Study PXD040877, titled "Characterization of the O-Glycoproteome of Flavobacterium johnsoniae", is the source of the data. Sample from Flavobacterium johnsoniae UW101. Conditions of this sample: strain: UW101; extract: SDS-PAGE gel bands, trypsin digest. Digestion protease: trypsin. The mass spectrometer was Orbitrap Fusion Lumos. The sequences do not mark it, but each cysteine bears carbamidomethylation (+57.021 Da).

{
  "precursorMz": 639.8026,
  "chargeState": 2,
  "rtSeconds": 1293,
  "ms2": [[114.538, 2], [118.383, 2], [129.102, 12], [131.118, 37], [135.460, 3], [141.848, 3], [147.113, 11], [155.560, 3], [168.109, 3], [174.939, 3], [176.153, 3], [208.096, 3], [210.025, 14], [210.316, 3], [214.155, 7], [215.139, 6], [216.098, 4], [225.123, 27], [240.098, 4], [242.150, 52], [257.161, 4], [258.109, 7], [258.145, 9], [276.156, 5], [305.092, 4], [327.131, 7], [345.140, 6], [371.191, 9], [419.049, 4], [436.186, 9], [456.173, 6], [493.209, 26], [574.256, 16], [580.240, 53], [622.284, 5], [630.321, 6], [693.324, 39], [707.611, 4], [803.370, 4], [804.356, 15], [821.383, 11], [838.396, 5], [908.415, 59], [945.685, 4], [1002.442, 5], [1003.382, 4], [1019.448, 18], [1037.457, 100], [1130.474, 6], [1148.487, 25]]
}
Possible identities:
  LQESQLSGCEK	99%
Mods: only the fixed ones
Molecular formula: C51H87N15O21S
Calculated monoisotopic mass: 1277.5922 Da
Cleavages seen: 9 of 10
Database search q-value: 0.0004
Protein match: VWFA domain-containing protein (Fjoh_2058, A5FI82)
Taxon: Flavobacterium johnsoniae
Precursor neutral mass: 1277.591 Da
Stretches of unproven order: L1-Q2
Labelled peaks:
y1-H2O+	129.102
y1+	147.113
a2+	214.155
SQ internal	216.098
b2-NH3+	225.123
QE-H2O internal	240.098
b2+	242.150
QE internal	258.109
y2-H2O+	258.145
y2+	276.156
SGC internal	305.092
QES-H2O internal	327.131
QES internal	345.140
b3+	371.191
y3+	436.186
y4+	493.209
y10-H2O++	574.256
y5+	580.240
y6+	693.324
y7-H2O+	803.370
y7-NH3+	804.356
y7+	821.383
y8+	908.415
y9-H2O+	1019.448
y9+	1037.457
y10-NH3+	1148.487